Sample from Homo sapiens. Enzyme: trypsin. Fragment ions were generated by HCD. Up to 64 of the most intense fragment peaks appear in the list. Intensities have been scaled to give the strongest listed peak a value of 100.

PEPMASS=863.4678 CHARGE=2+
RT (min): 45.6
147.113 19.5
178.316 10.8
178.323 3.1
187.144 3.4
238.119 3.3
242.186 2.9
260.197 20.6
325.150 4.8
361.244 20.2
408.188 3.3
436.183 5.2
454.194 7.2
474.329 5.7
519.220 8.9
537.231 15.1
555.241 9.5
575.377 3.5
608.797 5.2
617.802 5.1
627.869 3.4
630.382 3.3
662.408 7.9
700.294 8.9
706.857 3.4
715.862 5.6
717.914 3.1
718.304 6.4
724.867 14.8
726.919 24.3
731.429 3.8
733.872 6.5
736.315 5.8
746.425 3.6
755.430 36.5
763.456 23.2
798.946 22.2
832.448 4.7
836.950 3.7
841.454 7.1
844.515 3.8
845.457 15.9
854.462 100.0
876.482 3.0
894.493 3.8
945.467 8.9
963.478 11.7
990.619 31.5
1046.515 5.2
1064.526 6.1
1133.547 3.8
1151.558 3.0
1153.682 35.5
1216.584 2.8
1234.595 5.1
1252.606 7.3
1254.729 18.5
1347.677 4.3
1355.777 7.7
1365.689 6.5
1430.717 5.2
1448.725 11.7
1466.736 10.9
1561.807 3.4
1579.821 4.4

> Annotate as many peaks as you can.
854.462	prec-H2O++
755.430	y14++
1153.682	y10+
990.619	y9+
726.919	y13++
763.456	y7+
798.946	y15++
260.197	y2+
361.244	y3+
147.113	y1+
1254.729	y11+
724.867	b14-H2O++
963.478	b9+
1448.725	b14-H2O+
1466.736	b14+
555.241	b6-H2O+
945.467	b9-H2O+
662.408	y6+
1355.777	y12+
1252.606	b12+
454.194	b5-H2O+
1365.689	b13+
733.872	b14++
718.304	b7-H2O+
1064.526	b10+
736.315	b7+
474.329	y4+
1046.515	b10-H2O+
1234.595	b12-H2O+
617.802	b12-H2O++
1579.821	b15+
1347.677	b13-H2O+
1133.547	b11-H2O+
844.515	y8-H2O+
746.425	y7-NH3+
575.377	y5+
627.869	y11++
1561.807	b15-H2O+
717.914	y13-H2O++
1151.558	b11+
242.186	y2-H2O+

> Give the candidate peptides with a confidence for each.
{"ESGPTTYKVTSTLTIK": "secure, 99%"}

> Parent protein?
Immunoglobulin heavy constant mu (IGHM, P01871), residues 170 to 185; number of other genes with the same peptide: 1.

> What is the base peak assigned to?
Assignment for m/z 854.462: prec-H2O++, i.e. the whole peptide after loss of water.